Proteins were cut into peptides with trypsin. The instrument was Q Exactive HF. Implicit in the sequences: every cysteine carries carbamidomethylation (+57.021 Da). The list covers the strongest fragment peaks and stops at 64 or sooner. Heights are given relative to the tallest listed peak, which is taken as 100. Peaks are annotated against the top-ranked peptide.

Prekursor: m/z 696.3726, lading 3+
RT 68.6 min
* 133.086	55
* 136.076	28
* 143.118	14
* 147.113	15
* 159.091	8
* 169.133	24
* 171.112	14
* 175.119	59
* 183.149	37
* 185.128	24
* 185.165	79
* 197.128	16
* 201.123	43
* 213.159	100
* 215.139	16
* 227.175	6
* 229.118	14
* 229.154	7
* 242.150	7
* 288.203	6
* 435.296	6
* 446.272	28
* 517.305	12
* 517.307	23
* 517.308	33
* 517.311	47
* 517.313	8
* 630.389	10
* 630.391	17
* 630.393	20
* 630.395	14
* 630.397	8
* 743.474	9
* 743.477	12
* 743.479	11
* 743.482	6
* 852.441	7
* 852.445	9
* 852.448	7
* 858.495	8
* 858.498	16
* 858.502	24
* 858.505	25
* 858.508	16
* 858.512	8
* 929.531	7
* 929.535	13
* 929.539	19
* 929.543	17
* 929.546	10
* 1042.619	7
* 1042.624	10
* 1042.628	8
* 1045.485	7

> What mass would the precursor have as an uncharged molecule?
2086.096 Da [(m/z − 1.00728) × 3].

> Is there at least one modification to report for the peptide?
Yes, specifically oxidation on M9.

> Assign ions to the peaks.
{"y1 +R": 175.119, "y2 +L": 288.203, "y4 +SA": 446.272, "y5 +A": 517.308, "y6 +L": 630.393, "y7 +L": 743.477, "y8 +D": 858.505, "y9 +A": 929.543, "y10 +L": 1042.624, "b2 +VL": 213.159, "b9": 1045.485, "a2": 185.165}

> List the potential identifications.
- VLVVDDEQM(ox)LADLLASALR, 0.99

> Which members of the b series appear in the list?
b2 and b9.

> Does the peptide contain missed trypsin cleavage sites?
No, none.